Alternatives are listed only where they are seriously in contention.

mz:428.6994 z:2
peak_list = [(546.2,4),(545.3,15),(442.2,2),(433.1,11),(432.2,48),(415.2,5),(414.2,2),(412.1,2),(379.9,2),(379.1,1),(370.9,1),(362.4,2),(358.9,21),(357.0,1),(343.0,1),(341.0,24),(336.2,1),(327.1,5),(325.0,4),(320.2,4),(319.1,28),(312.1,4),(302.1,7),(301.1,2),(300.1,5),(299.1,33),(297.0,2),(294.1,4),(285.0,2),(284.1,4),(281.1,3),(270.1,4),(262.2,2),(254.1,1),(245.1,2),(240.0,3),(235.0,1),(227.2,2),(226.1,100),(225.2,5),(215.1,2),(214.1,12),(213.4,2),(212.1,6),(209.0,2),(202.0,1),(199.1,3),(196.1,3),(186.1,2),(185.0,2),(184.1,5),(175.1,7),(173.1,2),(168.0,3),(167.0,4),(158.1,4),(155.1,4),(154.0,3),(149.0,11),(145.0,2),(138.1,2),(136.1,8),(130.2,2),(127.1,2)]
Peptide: S(+79.97)GSIIGSR - low; SGS(+79.97)IIGSR - low
The doubt is over which residue is modified.
Taxon: Mus musculus
Peaks accounted for for the first candidate: y(1) (175.1), y(3) (319.1), y(4) (432.2), y(5) (545.3), b(3) (312.1), y(1)-NH3 (158.1), y(2)-NH3 (245.1), y(3)-NH3 (302.1), y(4)-H2O (414.2), y(4)-NH3 (415.2), b(2)-H3PO4 (127.1), b(3)-H3PO4 (214.1), b(3)-H2O (294.1), b(4)-H3PO4 (327.1), a(3) (284.1), y(4) 13C (433.1), y(5) 13C (546.2)

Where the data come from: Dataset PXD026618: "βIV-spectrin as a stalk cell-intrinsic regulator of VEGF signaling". The sample was obtained from Mus musculus. Experimental condition: material: endothelial cells; extract: phosphopeptide enrichment, TiO2. The instrument was Orbitrap Fusion Lumos. MS2 resolution: low (0.5 m/z tolerance).